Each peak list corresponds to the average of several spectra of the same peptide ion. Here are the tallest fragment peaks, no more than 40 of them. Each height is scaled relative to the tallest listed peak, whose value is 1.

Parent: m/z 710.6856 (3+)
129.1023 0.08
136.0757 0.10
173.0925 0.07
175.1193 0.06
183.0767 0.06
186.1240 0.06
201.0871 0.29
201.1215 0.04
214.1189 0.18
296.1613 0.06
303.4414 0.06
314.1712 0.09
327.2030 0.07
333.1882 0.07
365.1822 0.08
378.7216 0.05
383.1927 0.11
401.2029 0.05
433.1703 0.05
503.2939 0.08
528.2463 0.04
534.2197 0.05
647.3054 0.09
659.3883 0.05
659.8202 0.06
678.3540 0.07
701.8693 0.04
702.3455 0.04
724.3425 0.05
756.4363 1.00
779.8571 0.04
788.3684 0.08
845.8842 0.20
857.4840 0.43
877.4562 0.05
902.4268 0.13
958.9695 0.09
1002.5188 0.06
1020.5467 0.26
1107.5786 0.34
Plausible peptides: {"VNLLDQEGEGNVDDSTLRR": "90%"}
Calculated mass: 2129.0349 Da
Backbone bonds with an ion: 7 of 18
Order not shown by the fragments: V1-N2, G8-R18
Marked peaks: 175.1193 is y_1, 186.1240 is a_2, 214.1189 is b_2, 327.2030 is b_3, 659.8202 is y_12^2, 724.3425 is y_13^2, 779.8571 is y_14-NH3^2, 788.3684 is y_14^2, 845.8842 is y_15^2, 902.4268 is y_16^2, 958.9695 is y_17^2

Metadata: The sample was obtained from Escherichia coli. The fragmentation method was HCD.